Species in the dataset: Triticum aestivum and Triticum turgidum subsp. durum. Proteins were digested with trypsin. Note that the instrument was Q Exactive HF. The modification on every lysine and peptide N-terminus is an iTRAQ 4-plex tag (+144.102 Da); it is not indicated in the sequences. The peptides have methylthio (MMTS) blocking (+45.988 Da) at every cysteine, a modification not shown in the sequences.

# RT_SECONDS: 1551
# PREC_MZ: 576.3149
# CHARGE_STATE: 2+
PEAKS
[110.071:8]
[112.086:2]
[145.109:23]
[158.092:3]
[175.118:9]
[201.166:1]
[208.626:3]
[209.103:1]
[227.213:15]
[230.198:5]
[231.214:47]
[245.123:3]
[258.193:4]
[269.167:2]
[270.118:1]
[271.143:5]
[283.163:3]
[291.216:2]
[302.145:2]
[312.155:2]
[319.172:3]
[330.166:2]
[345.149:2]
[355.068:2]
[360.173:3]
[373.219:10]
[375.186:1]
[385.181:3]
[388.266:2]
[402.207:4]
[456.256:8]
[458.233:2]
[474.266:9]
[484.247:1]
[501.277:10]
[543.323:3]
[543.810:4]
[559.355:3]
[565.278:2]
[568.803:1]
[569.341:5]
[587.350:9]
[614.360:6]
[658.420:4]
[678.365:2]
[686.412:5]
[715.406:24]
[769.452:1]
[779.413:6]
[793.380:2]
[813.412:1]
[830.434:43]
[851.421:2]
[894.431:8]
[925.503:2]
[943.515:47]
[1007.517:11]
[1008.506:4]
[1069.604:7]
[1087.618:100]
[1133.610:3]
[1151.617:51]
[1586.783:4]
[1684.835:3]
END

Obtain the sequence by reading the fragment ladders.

Precursor m/z = 576.3149, charge = 2+, neutral mass = 1150.615 Da.

y series, read from the C-terminus, starting from water plus a proton (19.018):
y1 175.118: +156.100 = R
y3 319.172: +144.054 = maybe G + S; order not shown
y5 565.278: +246.106 = maybe M(+15.99) + V; order not shown
y6 678.365: +113.087 = L/I
y7 779.413: +101.048 = T
y8 894.431: +115.018 = D
MH+ minus the last y ion: 257.19 = L/I with the terminal +144.10

b ions, from the N-terminus, starting at a proton (1.007):
b1 258.193: +257.186 = L/I with the terminal +144.10
b2 373.219: +115.026 = D
b3 474.266: +101.047 = T
b4 587.350: +113.084 = L/I
b5 686.412: +99.062 = V

Across the two ladders, b 686.412 to the complement of y 319.172: 147.05 = M(+15.99)

So far the sequence reads LDTLVM(ox)<gap 144.054>R, with masses in place of the unread parts. Any L could be I.

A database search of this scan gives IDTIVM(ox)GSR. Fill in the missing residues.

144.054 = GS (calculated 144.053)
Peptide mass: 1150.614 Da (calculated).

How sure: 0.99
Explained peaks: y1 at 175.12; y3 at 319.17; y5 at 565.28; y6 at 678.37; y7 at 779.41; y8 at 894.43; b1 at 258.19; b2 at 373.22; b3 at 474.27; b4 at 587.35; b5 at 686.41; y1-17 at 158.09; y2-17 at 245.12; y3-17 at 302.15; y4-64 at 402.21; y5-64 at 501.28; y6-64 at 614.36; y7-64 at 715.41; y8-64 at 830.43; b3-18 at 456.26; b4-18 at 569.34; b6-64 at 769.45; a1 at 230.20; a4 at 559.36; a5 at 658.42; p at 1151.62; imm(R-17) at 112.09; whole tag at 145.11